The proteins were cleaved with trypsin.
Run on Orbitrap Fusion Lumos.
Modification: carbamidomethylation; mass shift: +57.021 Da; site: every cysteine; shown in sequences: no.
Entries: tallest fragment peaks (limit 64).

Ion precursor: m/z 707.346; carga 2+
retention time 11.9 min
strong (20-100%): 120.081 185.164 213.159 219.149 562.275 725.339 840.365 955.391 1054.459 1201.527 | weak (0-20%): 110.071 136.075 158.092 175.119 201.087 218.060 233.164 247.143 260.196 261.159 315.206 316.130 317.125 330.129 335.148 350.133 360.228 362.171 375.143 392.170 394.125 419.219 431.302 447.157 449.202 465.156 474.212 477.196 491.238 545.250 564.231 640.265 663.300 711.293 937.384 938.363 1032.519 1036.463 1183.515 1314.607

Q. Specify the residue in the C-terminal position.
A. Arginine, R.

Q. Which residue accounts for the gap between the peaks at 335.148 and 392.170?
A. The interval measures 57.022 and matches glycine (G), residue mass 57.021.

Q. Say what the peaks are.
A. 175.119: y1 +R; 335.148: y2 +C; 392.170: y3 +G; 491.238: y4 +V; 562.275: y5 +A; 725.339: y6 +Y; 840.365: y7 +D; 955.391: y8 +D; 1054.459: y9 +V; 1201.527: y10 +F; 1314.607: y11 +I; 213.159: b2 +VI; 360.228: b3 +F; 158.092: y1-NH3; 375.143: y3-NH3; 474.212: y4-NH3; 545.250: y5-NH3; 937.384: y8-H2O; 938.363: y8-NH3; 1183.515: y10-H2O; 185.164: a2; 218.060: internal-GC; 219.149: internal-FV-CO; 233.164: internal-IF-CO; 247.143: internal-FV; 261.159: internal-IF; 317.125: internal-VGC; 330.129: internal-VDD; 350.133: internal-DYA; 362.171: internal-FVD; 394.125: internal-DDY; 449.202: internal-DYAV; 477.196: internal-FVDD; 120.081: imm. F; 136.075: imm. Y

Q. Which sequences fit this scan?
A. VIFVDDYAVGCR
ID confidence: 0.99
Also possible: nothing close

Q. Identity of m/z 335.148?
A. m/z: 335.148 | Ion: y2 | Description: the last 2 residues (CR), charge 1+

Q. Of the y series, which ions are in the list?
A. y1, y2, y3, y4, y5, y6, y7, y8, y9, y10 and y11.